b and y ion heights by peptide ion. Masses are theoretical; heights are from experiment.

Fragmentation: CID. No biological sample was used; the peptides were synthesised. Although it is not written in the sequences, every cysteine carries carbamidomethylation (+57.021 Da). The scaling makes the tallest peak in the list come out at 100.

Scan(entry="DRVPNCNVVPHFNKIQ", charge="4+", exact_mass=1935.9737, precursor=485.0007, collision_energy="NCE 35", ms2=[(147.08, 5, "y1"), (186.11, 1, "b3²⁺"), (234.63, 1, "b4²⁺"), (260.16, 2, "y2"), (272.14, 6, "b2"), (291.65, 17, "b5²⁺"), (295.16, 2, "y7³⁺"), (325.19, 2, "y5²⁺"), (328.19, 1, "y8³⁺"), (361.21, 4, "y9³⁺"), (371.20, 73, "b3"), (371.67, 73, "b6²⁺"), (388.26, 4, "y3"), (393.72, 27, "y6²⁺"), (399.22, 10, "y10³⁺"), (428.69, 31, "b7²⁺"), (430.21, 9, "b11³⁺"), (442.24, 85, "y7²⁺"), (452.57, 76, "y11³⁺"), (468.26, 23, "b4"), (478.22, 15, "b8²⁺"), (479.23, 8, "b12³⁺"), (491.78, 46, "y8²⁺"), (502.30, 3, "y4"), (522.93, 27, "y13³⁺"), (527.76, 5, "b9²⁺"), (541.31, 100, "y9²⁺"), (559.95, 10, "b14³⁺"), (576.28, 11, "b10²⁺"), (582.30, 22, "b5"), (598.33, 88, "y10²⁺"), (607.99, 8, "y15³⁺"), (644.81, 6, "b11²⁺"), (649.37, 7, "y5"), (678.35, 35, "y11²⁺"), (718.35, 3, "b12²⁺"), (735.37, 2, "y12²⁺"), (742.33, 7, "b6"), (786.43, 3, "y6"), (839.42, 2, "b14²⁺"), (856.37, 1, "b7"), (883.48, 2, "y7"), (955.44, 1, "b8"), (982.55, 1, "y8")])

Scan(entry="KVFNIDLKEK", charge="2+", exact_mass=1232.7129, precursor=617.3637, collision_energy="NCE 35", ms2=[(228.17, 13, "b2"), (276.16, 15, "y2"), (359.20, 1, "b6²⁺"), (373.23, 4, "y6²⁺"), (375.24, 7, "b3"), (404.25, 9, "y3"), (430.25, 3, "y7²⁺"), (479.79, 2, "b8²⁺"), (489.28, 9, "b4"), (503.78, 20, "y8²⁺"), (517.33, 90, "y4"), (544.31, 26, "b9²⁺"), (553.32, 88, "y9²⁺"), (602.37, 23, "b5"), (632.36, 30, "y5"), (717.39, 71, "b6"), (745.45, 18, "y6"), (830.48, 27, "b7"), (859.49, 23, "y7"), (958.57, 33, "b8"), (1006.56, 100, "y8"), (1087.61, 23, "b9"), (1105.63, 50, "y9")])

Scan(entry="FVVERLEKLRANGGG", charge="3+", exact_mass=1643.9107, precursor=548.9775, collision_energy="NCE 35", ms2=[(190.08, 1, "y3"), (247.14, 10, "b2"), (266.14, 1, "y6²⁺"), (304.13, 1, "y4"), (316.18, 1, "b5²⁺"), (346.21, 1, "b3"), (375.16, 1, "y5"), (386.72, 3, "y8²⁺"), (437.25, 4, "b7²⁺"), (451.25, 1, "y9²⁺"), (475.26, 8, "b4"), (507.79, 2, "y10²⁺"), (531.26, 21, "y6"), (557.83, 1, "b9²⁺"), (585.84, 6, "y11²⁺"), (631.36, 1, "b5"), (635.89, 3, "b10²⁺"), (644.35, 6, "y7"), (650.36, 13, "y12²⁺"), (671.40, 3, "b11²⁺"), (699.89, 100, "y13²⁺"), (728.43, 7, "b12²⁺"), (744.44, 1, "b6"), (749.43, 24, "y14²⁺"), (756.94, 5, "b13²⁺"), (772.44, 5, "y8"), (785.45, 7, "b14²⁺"), (873.48, 3, "b7"), (901.48, 2, "y9"), (1001.58, 1, "b8"), (1014.57, 1, "y10")])

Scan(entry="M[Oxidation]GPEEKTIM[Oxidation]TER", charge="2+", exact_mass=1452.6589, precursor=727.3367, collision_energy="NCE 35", ms2=[(302.12, 1, "b3"), (304.16, 5, "y2"), (383.69, 2, "y6²⁺"), (395.18, 3, "b7²⁺"), (405.21, 26, "y3"), (431.16, 16, "b4"), (512.26, 7, "y8²⁺"), (525.24, 1, "b9²⁺"), (552.24, 40, "y4"), (560.20, 38, "b5"), (575.76, 3, "b10²⁺"), (576.78, 7, "y9²⁺"), (625.31, 100, "y10²⁺"), (653.82, 56, "y11²⁺"), (665.33, 53, "y5"), (688.30, 15, "b6"), (766.38, 97, "y6"), (789.34, 11, "b7"), (894.47, 59, "y7"), (902.43, 32, "b8"), (1023.51, 46, "y8"), (1049.46, 10, "b9"), (1150.51, 3, "b10"), (1152.56, 21, "y9"), (1249.61, 7, "y10"), (1279.55, 22, "b11"), (1306.63, 8, "y11")])

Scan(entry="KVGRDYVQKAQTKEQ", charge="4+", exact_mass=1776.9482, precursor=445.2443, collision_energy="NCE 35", ms2=[(147.08, 2, "y1"), (147.77, 1, "b4³⁺"), (186.11, 1, "b5³⁺"), (221.15, 1, "b4²⁺"), (228.17, 1, "b2"), (276.12, 1, "y2"), (278.66, 4, "b5²⁺"), (285.19, 1, "b3"), (316.18, 1, "b8³⁺"), (317.16, 1, "y5²⁺"), (352.68, 2, "y6²⁺"), (353.86, 1, "y9³⁺"), (358.87, 1, "b9³⁺"), (360.20, 1, "b6²⁺"), (382.55, 1, "b10³⁺"), (404.21, 2, "y3"), (408.22, 1, "y10³⁺"), (409.73, 2, "b7²⁺"), (416.73, 2, "y7²⁺"), (425.24, 2, "b11³⁺"), (458.92, 3, "b12³⁺"), (473.76, 3, "b8²⁺"), (480.76, 2, "y8²⁺"), (498.60, 1, "y12³⁺"), (501.62, 2, "b13³⁺"), (505.26, 4, "y4"), (517.60, 39, "y13³⁺"), (530.29, 3, "y9²⁺"), (537.81, 2, "b9²⁺"), (550.63, 100, "y14³⁺"), (556.32, 1, "b5"), (573.32, 1, "b10²⁺"), (611.82, 10, "y10²⁺"), (633.32, 3, "y5"), (637.35, 1, "b11²⁺"), (669.34, 1, "y11²⁺"), (687.88, 3, "b12²⁺"), (704.36, 3, "y6"), (719.38, 1, "b6"), (775.90, 1, "y13²⁺"), (816.45, 1, "b14²⁺"), (818.45, 1, "b7"), (832.45, 1, "y7"), (946.51, 1, "b8"), (960.51, 1, "y8"), (1059.58, 1, "y9"), (1145.64, 1, "b10")])

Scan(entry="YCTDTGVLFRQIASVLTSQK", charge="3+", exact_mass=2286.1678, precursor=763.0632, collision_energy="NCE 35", ms2=[(232.13, 1, "y4²⁺"), (275.17, 1, "y2"), (288.67, 1, "y5²⁺"), (324.10, 7, "b2"), (338.21, 4, "y6²⁺"), (362.20, 2, "y3"), (381.72, 1, "y7²⁺"), (417.24, 1, "y8²⁺"), (425.15, 1, "b3"), (463.25, 2, "y4"), (473.78, 1, "y9²⁺"), (540.18, 3, "b4"), (576.34, 5, "y5"), (607.29, 2, "b10²⁺"), (615.86, 2, "y11²⁺"), (641.22, 2, "b5"), (671.32, 4, "b11²⁺"), (675.40, 2, "y6"), (689.40, 8, "y12²⁺"), (698.24, 2, "b6"), (727.86, 9, "b12²⁺"), (745.94, 15, "y13²⁺"), (763.38, 1, "b13²⁺"), (795.47, 3, "y14²⁺"), (797.31, 2, "b7"), (806.89, 1, "b14²⁺"), (823.98, 7, "y15²⁺"), (833.47, 12, "y8"), (856.43, 2, "b15²⁺"), (874.51, 16, "y16²⁺"), (910.40, 1, "b8"), (912.97, 2, "b16²⁺"), (932.02, 17, "y17²⁺"), (946.56, 3, "y9"), (963.49, 1, "b17²⁺"), (982.54, 100, "y18²⁺"), (1057.47, 4, "b9"), (1062.56, 9, "y19²⁺"), (1071.04, 2, "b19²⁺"), (1074.62, 1, "y10"), (1213.57, 1, "b10"), (1230.72, 1, "y11"), (1341.63, 1, "b11"), (1377.78, 1, "y12"), (1525.75, 1, "b13")])

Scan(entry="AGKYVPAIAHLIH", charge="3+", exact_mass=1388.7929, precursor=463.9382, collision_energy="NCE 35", ms2=[(156.08, 24, "y1"), (257.16, 7, "b3"), (260.15, 31, "b5²⁺"), (260.16, 31, "y4²⁺"), (269.16, 13, "y2"), (295.67, 34, "y5²⁺"), (308.68, 13, "b6²⁺"), (344.19, 10, "b7²⁺"), (352.22, 25, "y6²⁺"), (382.24, 21, "y3"), (387.73, 4, "y7²⁺"), (400.74, 22, "b8²⁺"), (420.22, 17, "b4"), (436.26, 100, "b9²⁺"), (436.26, 100, "y8²⁺"), (485.80, 32, "y9²⁺"), (504.78, 34, "b10²⁺"), (519.29, 90, "b5"), (519.30, 90, "y4"), (561.33, 35, "b11²⁺"), (567.33, 49, "y10²⁺"), (590.34, 75, "y5"), (616.35, 2, "b6"), (617.87, 68, "b12²⁺"), (631.37, 8, "y11²⁺"), (659.89, 4, "y12²⁺"), (687.38, 73, "b7"), (703.42, 18, "y6"), (774.46, 7, "y7"), (800.47, 20, "b8"), (871.50, 31, "b9"), (871.51, 31, "y8"), (970.58, 1, "y9"), (1008.56, 1, "b10"), (1121.65, 1, "b11"), (1133.65, 1, "y10")])

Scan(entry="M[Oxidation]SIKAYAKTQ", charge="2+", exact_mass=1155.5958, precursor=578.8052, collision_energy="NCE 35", ms2=[(235.07, 6, "b2"), (248.12, 17, "y2"), (274.15, 1, "b5²⁺"), (341.18, 1, "y6²⁺"), (348.16, 17, "b3"), (376.22, 6, "y3"), (391.20, 1, "b7²⁺"), (405.23, 4, "y7²⁺"), (447.26, 10, "y4"), (455.25, 6, "b8²⁺"), (461.77, 7, "y8²⁺"), (476.25, 7, "b4"), (505.77, 40, "b9²⁺"), (547.29, 100, "b5"), (610.32, 13, "y5"), (681.36, 19, "y6"), (710.35, 10, "b6"), (781.39, 14, "b7"), (809.45, 19, "y7"), (909.49, 41, "b8"), (922.54, 4, "y8"), (1009.57, 1, "y9"), (1010.53, 18, "b9")])

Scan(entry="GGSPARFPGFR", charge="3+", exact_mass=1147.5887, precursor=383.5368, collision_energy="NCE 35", ms2=[(115.05, 1, "b2"), (161.60, 1, "y2²⁺"), (175.12, 1, "y1"), (202.08, 12, "b3"), (238.63, 16, "y4²⁺"), (263.64, 1, "b6²⁺"), (299.14, 1, "b4"), (322.19, 1, "y2"), (337.17, 7, "b7²⁺"), (370.17, 1, "b5"), (379.21, 7, "y3"), (390.22, 2, "y6²⁺"), (414.21, 1, "b9²⁺"), (425.74, 38, "y7²⁺"), (474.26, 100, "y8²⁺"), (476.26, 11, "y4"), (487.75, 1, "b10²⁺"), (517.78, 8, "y9²⁺"), (546.29, 1, "y10²⁺"), (623.33, 1, "y5"), (673.34, 1, "b7"), (770.39, 1, "b8")])

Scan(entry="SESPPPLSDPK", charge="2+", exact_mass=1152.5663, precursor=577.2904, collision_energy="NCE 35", ms2=[(217.08, 15, "b2"), (244.17, 25, "y2"), (280.16, 1, "y5²⁺"), (304.11, 13, "b3"), (328.68, 1, "y6²⁺"), (359.19, 2, "y3"), (377.21, 3, "y7²⁺"), (401.17, 2, "b4"), (425.74, 67, "y8²⁺"), (446.22, 2, "y4"), (469.25, 100, "y9²⁺"), (498.22, 1, "b5"), (533.77, 1, "y10²⁺"), (559.31, 4, "y5"), (595.27, 1, "b6"), (656.36, 4, "y6"), (708.36, 2, "b7"), (753.41, 14, "y7"), (795.39, 2, "b8"), (850.47, 39, "y8"), (910.42, 10, "b9"), (937.50, 36, "y9"), (1007.47, 1, "b10")])

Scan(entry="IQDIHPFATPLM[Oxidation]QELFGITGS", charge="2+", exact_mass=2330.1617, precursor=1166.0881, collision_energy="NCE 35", ms2=[(357.18, 3, "b3"), (377.20, 1, "y4"), (434.22, 6, "y5"), (470.26, 3, "b4"), (581.29, 20, "y6"), (607.32, 18, "b5"), (617.33, 1, "b11²⁺"), (694.38, 11, "y7"), (704.37, 1, "b6"), (754.88, 6, "b13²⁺"), (819.40, 12, "b14²⁺"), (823.42, 6, "y8"), (851.44, 11, "b7"), (875.95, 20, "b15²⁺"), (922.48, 33, "b8"), (951.48, 13, "y9"), (977.99, 99, "b17²⁺"), (988.00, 26, "y18²⁺"), (1023.53, 83, "b9"), (1045.52, 35, "y19²⁺"), (1085.06, 100, "b19²⁺"), (1098.51, 9, "y10"), (1120.58, 3, "b10"), (1211.60, 1, "y11"), (1233.66, 21, "b11"), (1308.65, 65, "y12"), (1380.70, 21, "b12"), (1409.70, 23, "y13"), (1480.74, 4, "y14"), (1508.76, 14, "b13"), (1637.80, 33, "b14"), (1724.86, 21, "y16"), (1750.88, 61, "b15"), (1861.92, 9, "y17"), (1897.95, 50, "b16"), (1954.97, 5, "b17"), (1975.00, 2, "y18")])

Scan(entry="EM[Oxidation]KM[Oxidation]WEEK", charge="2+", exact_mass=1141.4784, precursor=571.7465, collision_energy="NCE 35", ms2=[(276.16, 23, "y2"), (276.61, 23, "b4²⁺"), (277.09, 7, "b2"), (296.14, 1, "y4²⁺"), (369.65, 8, "b5²⁺"), (369.66, 8, "y5²⁺"), (405.18, 10, "b3"), (405.20, 10, "y3"), (433.71, 8, "y6²⁺"), (434.17, 11, "b6²⁺"), (498.69, 53, "b7²⁺"), (507.23, 100, "y7²⁺"), (552.22, 39, "b4"), (591.28, 11, "y4"), (738.29, 18, "b5"), (738.31, 18, "y5"), (866.41, 16, "y6"), (867.34, 26, "b6"), (996.38, 21, "b7"), (1013.44, 36, "y7")])

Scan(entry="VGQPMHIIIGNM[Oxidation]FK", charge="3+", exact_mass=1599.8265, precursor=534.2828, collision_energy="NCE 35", ms2=[(157.10, 1, "b2"), (221.11, 1, "y3²⁺"), (278.13, 1, "y4²⁺"), (285.16, 8, "b3"), (294.18, 1, "y2"), (306.64, 1, "y5²⁺"), (325.66, 1, "b6²⁺"), (363.19, 5, "y6²⁺"), (382.20, 3, "b7²⁺"), (382.21, 3, "b4"), (419.73, 2, "y7²⁺"), (438.74, 12, "b8²⁺"), (441.22, 1, "y3"), (476.27, 25, "y8²⁺"), (495.28, 8, "b9²⁺"), (513.25, 6, "b5"), (523.79, 3, "b10²⁺"), (544.80, 3, "y9²⁺"), (555.26, 2, "y4"), (580.82, 1, "b11²⁺"), (610.32, 1, "y10²⁺"), (612.28, 14, "y5"), (650.31, 5, "b6"), (654.33, 2, "b12²⁺"), (658.85, 100, "y11²⁺"), (722.88, 10, "y12²⁺"), (725.37, 16, "y6"), (751.39, 36, "y13²⁺"), (763.39, 2, "b7"), (838.45, 4, "y7"), (876.48, 4, "b8"), (951.53, 1, "y8"), (989.56, 1, "b9"), (1046.58, 1, "b10"), (1088.59, 1, "y9"), (1219.63, 1, "y10"), (1316.69, 1, "y11")])